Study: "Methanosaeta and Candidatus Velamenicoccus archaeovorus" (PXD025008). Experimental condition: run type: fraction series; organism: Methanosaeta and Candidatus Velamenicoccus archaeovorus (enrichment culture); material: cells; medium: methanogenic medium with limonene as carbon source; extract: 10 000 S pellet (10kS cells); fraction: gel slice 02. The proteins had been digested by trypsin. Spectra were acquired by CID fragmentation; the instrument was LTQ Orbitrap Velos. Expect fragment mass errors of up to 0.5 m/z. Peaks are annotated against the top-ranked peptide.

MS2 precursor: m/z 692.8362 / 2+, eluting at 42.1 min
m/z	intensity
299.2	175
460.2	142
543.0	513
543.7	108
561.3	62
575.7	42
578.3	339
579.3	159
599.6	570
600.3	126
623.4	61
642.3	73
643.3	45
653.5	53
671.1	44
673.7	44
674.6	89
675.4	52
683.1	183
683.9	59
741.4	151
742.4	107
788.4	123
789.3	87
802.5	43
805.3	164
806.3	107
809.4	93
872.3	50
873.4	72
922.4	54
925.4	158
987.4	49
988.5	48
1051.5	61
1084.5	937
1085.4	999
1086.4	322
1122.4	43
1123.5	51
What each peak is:
y4	460.2
y5	623.4
y7	809.4
y8	922.4
b8	925.4
y9	1051.5
Putative IDs:
- AYVELDAYPDTK	0.90
Formula: C63H93N13O22; Error: +1.5 ppm; Observed mass: 1383.658 Da; Residues the ladder does not order: A1-V3, D6-A7, P9-K12